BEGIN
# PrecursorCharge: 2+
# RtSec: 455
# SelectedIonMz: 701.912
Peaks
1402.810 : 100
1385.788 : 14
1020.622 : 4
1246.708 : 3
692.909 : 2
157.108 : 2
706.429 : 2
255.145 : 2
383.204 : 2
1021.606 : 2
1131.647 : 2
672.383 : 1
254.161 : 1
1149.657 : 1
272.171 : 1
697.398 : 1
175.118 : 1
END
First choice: RPEPIIPVTQPR - 99%
Modifications: none
Formula: C63H107N19O17
Monoisotopic mass: 1401.8092 Da
Share of listed intensity explained: 88%
Backbone bonds with an ion: 6 of 11
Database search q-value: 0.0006
Measured neutral mass: 1401.809 Da
Peak labels: 1402.810: precursor, 1020.622: y9, 1246.708: y11, 692.909: precursor-H2O^2+, 157.108: y1-H2O, 706.429: b6, 255.145: y2-NH3, 383.204: b3, 1131.647: b10, 254.161: b2, 1149.657: y10, 272.171: y2, 697.398: y6, 175.118: y1

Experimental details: The proteins underwent trypsin digestion. The instrument in this experiment was Orbitrap Fusion Lumos.